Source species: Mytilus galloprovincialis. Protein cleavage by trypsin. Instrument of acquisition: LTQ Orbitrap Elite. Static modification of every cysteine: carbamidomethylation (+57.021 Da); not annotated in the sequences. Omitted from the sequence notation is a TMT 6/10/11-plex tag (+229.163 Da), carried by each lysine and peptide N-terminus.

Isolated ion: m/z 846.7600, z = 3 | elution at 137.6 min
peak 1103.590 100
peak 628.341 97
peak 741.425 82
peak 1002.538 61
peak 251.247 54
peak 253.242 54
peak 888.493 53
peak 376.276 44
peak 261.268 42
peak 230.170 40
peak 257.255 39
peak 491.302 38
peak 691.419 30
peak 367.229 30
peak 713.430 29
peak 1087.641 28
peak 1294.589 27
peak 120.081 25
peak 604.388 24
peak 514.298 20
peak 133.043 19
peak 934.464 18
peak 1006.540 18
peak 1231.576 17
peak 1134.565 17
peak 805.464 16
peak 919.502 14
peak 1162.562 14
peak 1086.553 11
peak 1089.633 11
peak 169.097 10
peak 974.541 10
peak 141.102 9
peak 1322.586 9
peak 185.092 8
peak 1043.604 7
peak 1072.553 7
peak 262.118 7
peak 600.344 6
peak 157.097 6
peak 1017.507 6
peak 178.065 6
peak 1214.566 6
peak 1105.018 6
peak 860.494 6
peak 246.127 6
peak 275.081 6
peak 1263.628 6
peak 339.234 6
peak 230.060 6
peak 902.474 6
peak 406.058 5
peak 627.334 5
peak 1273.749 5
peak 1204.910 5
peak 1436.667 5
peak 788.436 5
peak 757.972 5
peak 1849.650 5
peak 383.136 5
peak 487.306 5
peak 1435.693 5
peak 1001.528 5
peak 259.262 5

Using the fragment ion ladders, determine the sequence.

From precursor m/z 846.7600 and charge 3+, the neutral mass comes to 2537.258 Da.

Starting from water plus a proton (19.018), the y series reads from the C-terminus:
y1 376.276: +357.258 = K(+229.16)
y2 491.302: +115.026 = D
y3 604.388: +113.086 = L/I
y4 691.419: +87.031 = S
y5 805.464: +114.045 = N
y6 919.502: +114.038 = N
y7 1006.540: +87.038 = S
y8 1103.590: +97.050 = P
End of the y ladder to MH+: 1434.68 = a stretch of undetermined residues

We read the b series from the N-terminus, starting from a proton (1.007):
b1 367.229: +366.222 = H with the terminal +229.16
b2 514.298: +147.069 = F
b3 628.341: +114.043 = N
b4 741.425: +113.084 = L/I
b5 888.493: +147.068 = F
b6 1002.538: +114.045 = N
b7 1162.562: +160.024 = C(+57.02)
b8 1322.586: +160.024 = C(+57.02)

The complement of y 1103.590 lies 113.10 from b 1322.586: L/I

The matching sequence is HFNIFNCCLPSNNSIDK, which has a calculated mass of 2537.256 Da. Telling L from I takes more than these masses.

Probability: 0.99
Matched peaks: 1103.59 [y8], 628.34 [b3], 741.43 [b4], 1002.54 [b6], 888.49 [b5], 376.28 [y1], 230.17 [intact tag], 491.30 [y2], 691.42 [y4], 367.23 [b1], 713.43 [a4], 120.08 [imm. F], 604.39 [y3], 514.30 [b2], 133.04 [imm. C(cam)], 1006.54 [y7], 1134.57 [a7], 805.46 [y5], 919.50 [y6], 1162.56 [b7], 974.54 [a6], 1322.59 [b8], 185.09 [internal PS], 262.12 [internal FN], 600.34 [a3], 157.10 [internal PS-CO], 860.49 [a5], 275.08 [internal NC], 339.23 [a1], 902.47 [y6-NH3], 788.44 [y5-NH3], 1435.69 [b9]